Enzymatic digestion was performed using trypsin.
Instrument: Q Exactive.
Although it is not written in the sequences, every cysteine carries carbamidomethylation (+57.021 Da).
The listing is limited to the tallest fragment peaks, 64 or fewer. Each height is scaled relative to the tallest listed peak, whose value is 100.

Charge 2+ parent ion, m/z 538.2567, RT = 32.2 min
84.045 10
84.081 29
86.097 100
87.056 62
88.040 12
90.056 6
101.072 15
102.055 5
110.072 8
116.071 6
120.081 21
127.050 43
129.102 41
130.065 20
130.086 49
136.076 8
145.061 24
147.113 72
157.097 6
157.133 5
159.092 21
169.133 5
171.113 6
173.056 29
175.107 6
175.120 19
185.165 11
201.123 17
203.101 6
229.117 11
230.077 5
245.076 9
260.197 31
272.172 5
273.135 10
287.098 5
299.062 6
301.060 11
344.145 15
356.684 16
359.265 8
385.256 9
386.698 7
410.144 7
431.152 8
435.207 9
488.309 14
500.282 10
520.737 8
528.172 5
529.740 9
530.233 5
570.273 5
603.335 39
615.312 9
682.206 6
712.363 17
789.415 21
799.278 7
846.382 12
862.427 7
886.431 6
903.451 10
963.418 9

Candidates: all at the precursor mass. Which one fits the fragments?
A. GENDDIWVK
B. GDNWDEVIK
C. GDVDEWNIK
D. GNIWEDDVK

Which one? B, GDNWDEVIK. b and y ions with a match: 1 for A, 9 for B, 4 for C and 1 for D.

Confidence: 0.99
Marked peaks: immonium E-H2O 84.045, immonium K-NH3 84.081, immonium L/I 86.097, immonium N 87.056, immonium D 88.040, immonium E 102.055, y1-H2O 129.102, y1-NH3 130.086, a2 145.061, y1 147.113, immonium W 159.092, b2 173.056, EV-CO internal 201.123, EV internal 229.117, DN internal 230.077, DE internal 245.076, y2 260.197, b3 287.098, DEV internal 344.145, y3 359.265, y6-NH3++ 386.698, y4 488.309, precursor-NH3++ 529.740, y5 603.335, y6 789.415, y7-NH3 886.431, y7 903.451